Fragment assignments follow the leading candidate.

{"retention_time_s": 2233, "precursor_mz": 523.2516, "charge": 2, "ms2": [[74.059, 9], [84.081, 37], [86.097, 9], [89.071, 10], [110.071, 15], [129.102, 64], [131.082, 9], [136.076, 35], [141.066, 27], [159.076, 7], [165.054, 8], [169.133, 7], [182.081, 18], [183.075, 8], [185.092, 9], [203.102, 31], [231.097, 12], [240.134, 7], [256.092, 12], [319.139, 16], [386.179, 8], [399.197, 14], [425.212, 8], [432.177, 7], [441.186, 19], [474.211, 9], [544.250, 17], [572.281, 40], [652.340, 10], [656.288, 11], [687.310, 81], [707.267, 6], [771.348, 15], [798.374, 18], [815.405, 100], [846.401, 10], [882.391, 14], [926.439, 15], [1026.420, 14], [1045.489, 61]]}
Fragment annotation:
182.081 → y1
425.212 → y3
572.281 → y4
687.310 → y5
815.405 → y6
231.097 → b2
474.211 → b4
798.374 → y6-NH3
399.197 → y6-H2O++
926.439 → y7-H2O
846.401 → b7-H2O
74.059 → a1
203.102 → a2
1045.489 → precursor
84.081 → immonium K-NH3
136.076 → immonium Y
Peptide call: TEKDFSRY - almost certain
Modified residues: none | Chemical formula: C46H68N12O16 | Theoretical neutral mass: 1044.4876 Da | Error: +1.0 ppm | Cleavages seen: 5 of 7 | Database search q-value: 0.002 | Protein's organism: Homo sapiens | Residues the ladder does not order: T1-E2, S6-R7

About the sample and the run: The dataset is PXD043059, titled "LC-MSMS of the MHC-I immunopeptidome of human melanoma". The sample material stems from Homo sapiens. Experimental condition: extract: MHC class I immunoprecipitated peptides. Enzyme field: none; sample not digested. The experiment used orbitrap as its mass spectrometer.